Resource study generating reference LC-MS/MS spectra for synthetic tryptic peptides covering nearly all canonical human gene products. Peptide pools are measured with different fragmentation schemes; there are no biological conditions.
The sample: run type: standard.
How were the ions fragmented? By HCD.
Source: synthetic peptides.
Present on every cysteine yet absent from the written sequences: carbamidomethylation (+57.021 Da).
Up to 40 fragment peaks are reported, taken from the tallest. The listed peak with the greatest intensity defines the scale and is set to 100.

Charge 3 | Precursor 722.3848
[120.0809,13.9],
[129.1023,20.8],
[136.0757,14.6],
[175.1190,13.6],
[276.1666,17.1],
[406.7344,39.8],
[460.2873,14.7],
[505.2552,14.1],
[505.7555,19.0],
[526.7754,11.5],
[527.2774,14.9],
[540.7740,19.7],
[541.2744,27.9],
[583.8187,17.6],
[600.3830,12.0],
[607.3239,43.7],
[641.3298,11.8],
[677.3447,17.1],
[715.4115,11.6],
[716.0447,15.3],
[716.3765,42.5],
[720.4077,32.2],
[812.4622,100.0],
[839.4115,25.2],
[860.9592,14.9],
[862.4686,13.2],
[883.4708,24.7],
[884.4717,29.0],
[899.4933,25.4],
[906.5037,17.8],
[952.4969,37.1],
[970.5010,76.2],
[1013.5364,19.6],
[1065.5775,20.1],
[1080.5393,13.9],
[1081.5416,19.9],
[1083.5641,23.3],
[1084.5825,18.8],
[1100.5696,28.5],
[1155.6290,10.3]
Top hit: MKGFLDFILSNSPDAQLLR [99%]
Mods: none
Molecular formula: C98H157N25O28S
Theoretical neutral mass: 2164.1351 Da
Precursor error: -1.1 ppm
Cleavages seen: 9 of 18
Precursor neutral mass: 2164.133 Da
Marked peaks:
812.46	y7
607.32	y11^2+
716.38	precursor-H2O^3+
406.73	y7^2+
952.50	b8
1100.57	y10
899.49	y8
839.41	b7
1065.58	b9
1013.54	y9
677.34	b12^2+
120.08	immonium F
175.12	y1
600.38	y5
715.41	y6